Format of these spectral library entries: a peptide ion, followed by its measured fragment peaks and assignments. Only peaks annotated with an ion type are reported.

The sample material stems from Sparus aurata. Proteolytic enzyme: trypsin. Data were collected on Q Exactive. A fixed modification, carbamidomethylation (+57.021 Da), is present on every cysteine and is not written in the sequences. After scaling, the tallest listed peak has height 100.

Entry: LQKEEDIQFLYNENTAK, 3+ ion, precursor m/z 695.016
147.112 | 21 "y1";
242.149 | 25 "b2";
261.160 | 15 "internal FL";
433.239 | 14 "y4";
676.324 | 44 "y6";
743.353 | 47 "b6";
839.387 | 100 "y7";
856.442 | 28 "b7";
952.472 | 41 "y8";
984.498 | 26 "b8";
1099.538 | 51 "y9"
Conf.: 99%

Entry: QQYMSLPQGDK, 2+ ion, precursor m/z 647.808
101.071 | 17 "a1";
129.102 | 17 "y1-18";
136.076 | 33 "Y immonium";
226.118 | 16 "internal PQ";
239.113 | 18 "b2-18";
240.097 | 22 "b2-17";
257.123 | 18 "b2";
319.160 | 19 "y3";
398.165 | 23 "internal PQGD";
403.161 | 32 "b3-17";
544.272 | 100 "y5";
657.356 | 17 "y6";
744.386 | 25 "y7";
875.426 | 22 "y8";
1038.490 | 23 "y9"
Conf.: 99%